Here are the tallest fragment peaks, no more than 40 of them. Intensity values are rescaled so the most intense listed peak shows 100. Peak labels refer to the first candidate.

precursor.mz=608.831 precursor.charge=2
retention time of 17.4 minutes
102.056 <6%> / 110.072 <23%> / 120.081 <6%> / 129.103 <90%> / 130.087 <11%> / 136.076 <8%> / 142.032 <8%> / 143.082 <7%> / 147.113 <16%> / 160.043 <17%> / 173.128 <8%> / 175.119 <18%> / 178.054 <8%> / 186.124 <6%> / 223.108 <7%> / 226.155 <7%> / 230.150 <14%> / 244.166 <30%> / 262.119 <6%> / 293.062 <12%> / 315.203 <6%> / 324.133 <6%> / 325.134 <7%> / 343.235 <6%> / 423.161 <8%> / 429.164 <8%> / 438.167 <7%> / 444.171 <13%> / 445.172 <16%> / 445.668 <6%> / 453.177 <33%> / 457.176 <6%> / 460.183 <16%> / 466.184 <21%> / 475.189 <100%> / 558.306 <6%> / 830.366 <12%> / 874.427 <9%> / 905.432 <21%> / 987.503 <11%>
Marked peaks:
* 147.113 = y1 +K
* 244.166 = y2 +P
* 315.203 = y3 +A
* 874.427 = y8
* 987.503 = y9 +L
* 558.306 = y10(2+) +K
* 230.150 = b2 +TK
* 343.235 = b3 +L
* 129.103 = y1-H2O
* 130.087 = y1-NH3
* 226.155 = y2-H2O
* 102.056 = imm(E)
Leading candidate: TKLNQESTAPK [confident]
Mods: none; Observed mass: 1215.647 Da

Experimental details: The sample: organism: Homo sapiens; hepatitis C virus; strain: Huh7.5; material: cell lysate streptavidin pull-down; extract: biotinylated proteins, streptavidin enrichment, in-gel trypsin digest. Proteolysis: trypsin. Which instrument and fragmentation? Q Exactive and HCD.